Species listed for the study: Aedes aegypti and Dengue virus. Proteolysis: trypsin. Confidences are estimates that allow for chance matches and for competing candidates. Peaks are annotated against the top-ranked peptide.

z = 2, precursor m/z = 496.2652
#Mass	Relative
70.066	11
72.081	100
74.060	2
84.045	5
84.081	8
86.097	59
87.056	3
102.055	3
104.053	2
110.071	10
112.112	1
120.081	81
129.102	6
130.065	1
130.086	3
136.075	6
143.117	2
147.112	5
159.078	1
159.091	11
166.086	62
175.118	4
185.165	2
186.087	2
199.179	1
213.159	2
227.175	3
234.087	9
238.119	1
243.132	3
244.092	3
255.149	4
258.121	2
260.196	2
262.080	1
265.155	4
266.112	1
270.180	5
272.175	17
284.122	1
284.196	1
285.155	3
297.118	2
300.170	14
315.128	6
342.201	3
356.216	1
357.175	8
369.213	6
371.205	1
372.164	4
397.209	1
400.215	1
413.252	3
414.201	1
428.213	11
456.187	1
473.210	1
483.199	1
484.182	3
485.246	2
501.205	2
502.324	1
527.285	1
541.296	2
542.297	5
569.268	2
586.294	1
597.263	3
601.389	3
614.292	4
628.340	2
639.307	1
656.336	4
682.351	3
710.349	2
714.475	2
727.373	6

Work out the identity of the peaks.
166.086 (y1), 265.155 (y2), 300.170 (b2), 413.252 (b3), 542.297 (b4), 656.336 (b5), 727.373 (b6), 639.307 (b5-NH3), 710.349 (b6-NH3), 272.175 (a2), 628.340 (a5), 186.087 (int(NA)), 199.179 (int(II-CO)), 227.175 (int(II)), 243.132 (int(IE)), 244.092 (int(EN)), 285.155 (int(NAV)), 297.118 (int(ENA-H2O)), 315.128 (int(ENA)), 356.216 (int(IIE)), 357.175 (int(IEN)), 428.213 (int(IENA)), 72.081 (Imm-V), 84.045 (Imm-E-H2O), 86.097 (Imm-L/I), 87.056 (Imm-N), 102.055 (Imm-E), 120.081 (Imm-F), 159.091 (Imm-W)

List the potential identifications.
WIIENAVF
How sure: high, 98%

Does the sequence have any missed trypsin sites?
No missed sites.

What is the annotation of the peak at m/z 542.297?
The ion b4 accounts for m/z 542.297: the first 4 residues (WIIE), charge 1+.

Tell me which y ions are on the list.
y1 and y2.